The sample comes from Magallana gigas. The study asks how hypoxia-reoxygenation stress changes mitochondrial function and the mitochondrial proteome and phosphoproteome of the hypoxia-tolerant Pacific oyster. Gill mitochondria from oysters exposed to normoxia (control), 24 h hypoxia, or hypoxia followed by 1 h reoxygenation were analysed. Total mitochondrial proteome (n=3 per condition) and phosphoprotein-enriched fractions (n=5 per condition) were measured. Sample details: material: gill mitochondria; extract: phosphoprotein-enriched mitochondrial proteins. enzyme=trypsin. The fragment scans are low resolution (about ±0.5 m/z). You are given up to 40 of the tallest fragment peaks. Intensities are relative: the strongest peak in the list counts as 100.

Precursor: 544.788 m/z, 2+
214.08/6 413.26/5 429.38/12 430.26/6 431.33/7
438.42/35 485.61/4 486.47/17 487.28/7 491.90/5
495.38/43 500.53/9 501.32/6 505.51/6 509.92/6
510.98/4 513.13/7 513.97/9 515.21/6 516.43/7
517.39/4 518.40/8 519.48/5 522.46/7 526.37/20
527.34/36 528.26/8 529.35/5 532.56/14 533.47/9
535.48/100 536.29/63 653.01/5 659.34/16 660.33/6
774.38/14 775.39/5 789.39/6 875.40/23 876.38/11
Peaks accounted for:
431.33 y3
659.34 y5
774.38 y6
875.40 y7
438.42 y7++
495.38 y8++
214.08 b2
429.38 y7-H2O++
486.47 y8-H2O++
527.34 y4-NH3 or b5-H2O
535.48 parent-H2O++
660.33 y5 isotope
775.39 y6 isotope
876.38 y7 isotope
Possible peptides:
1. VNTDDLQKR - 99%
Chemical formula: C44H77N15O17 | Theoretical neutral mass: 1087.5622 Da | Bonds covered: 5 of 8 | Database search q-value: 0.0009 | Precursor neutral mass: 1087.561 Da | Order taken from the database: D5-L6, Q7-R9